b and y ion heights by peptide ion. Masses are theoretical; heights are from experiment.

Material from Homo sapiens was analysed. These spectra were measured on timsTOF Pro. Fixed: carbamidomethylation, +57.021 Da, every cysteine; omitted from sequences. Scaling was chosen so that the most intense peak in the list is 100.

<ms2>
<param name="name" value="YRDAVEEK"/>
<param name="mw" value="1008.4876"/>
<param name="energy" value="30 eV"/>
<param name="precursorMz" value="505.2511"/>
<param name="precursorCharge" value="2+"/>
<mass_to_charge>405.198 435.199 506.236 605.304 690.330 734.347 863.389</mass_to_charge>
<ab>39 91 65 79 40 83 100</ab>
<ion>"y3" "b3" "b4" "b5" "y6" "b6" "b7"</ion>
</ms2>

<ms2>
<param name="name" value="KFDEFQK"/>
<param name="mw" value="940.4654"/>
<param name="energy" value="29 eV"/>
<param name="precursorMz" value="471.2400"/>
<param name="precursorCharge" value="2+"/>
<mass_to_charge>275.171 391.198 422.240 520.240 551.282 666.309 667.309 813.378</mass_to_charge>
<ab>52 45 65 100 40 53 26 19</ab>
<ion>"y2" "b3" "y3" "b4" "y4" "y5" "b5" "y6"</ion>
</ms2>

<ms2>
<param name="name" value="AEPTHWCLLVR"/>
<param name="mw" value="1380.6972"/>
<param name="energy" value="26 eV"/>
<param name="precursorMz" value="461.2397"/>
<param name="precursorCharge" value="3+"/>
<mass_to_charge>387.271 492.266 500.355 542.790 591.316 660.386 846.465 983.524 1084.572</mass_to_charge>
<ab>38 45 81 93 74 100 50 52 30</ab>
<ion>"y3" "y7²⁺" "y4" "y8²⁺" "y9²⁺" "y5" "y6" "y7" "y8"</ion>
</ms2>

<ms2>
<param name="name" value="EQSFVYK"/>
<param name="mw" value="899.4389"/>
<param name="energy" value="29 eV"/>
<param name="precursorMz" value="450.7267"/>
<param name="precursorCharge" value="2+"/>
<mass_to_charge>258.108 310.176 409.245 643.345 771.404</mass_to_charge>
<ab>61 58 100 83 29</ab>
<ion>"b2" "y2" "y3" "y5" "y6"</ion>
</ms2>

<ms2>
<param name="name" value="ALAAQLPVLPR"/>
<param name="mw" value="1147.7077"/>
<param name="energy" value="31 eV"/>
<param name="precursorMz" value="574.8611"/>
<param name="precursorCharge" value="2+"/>
<mass_to_charge>256.166 327.203 385.256 455.261 568.345 581.377 694.461 822.520 893.557 964.594</mass_to_charge>
<ab>9 27 23 21 27 100 18 11 23 17</ab>
<ion>"b3" "b4" "y3" "b5" "b6" "y5" "y6" "y7" "y8" "y9"</ion>
</ms2>

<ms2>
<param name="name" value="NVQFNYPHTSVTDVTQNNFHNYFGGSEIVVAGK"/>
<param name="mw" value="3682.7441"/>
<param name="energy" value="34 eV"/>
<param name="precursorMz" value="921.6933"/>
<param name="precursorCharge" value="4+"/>
<mass_to_charge>214.119 342.177 489.246 532.293 644.309 739.375 766.352 802.467 916.510 973.456 990.982 1148.553</mass_to_charge>
<ab>100 72 29 77 36 52 63 39 26 59 67 75</ab>
<ion>"b2" "b3" "b4" "y11²⁺" "b11²⁺" "y14²⁺" "b6" "y8" "y10" "b17²⁺" "y18²⁺" "y21²⁺"</ion>
</ms2>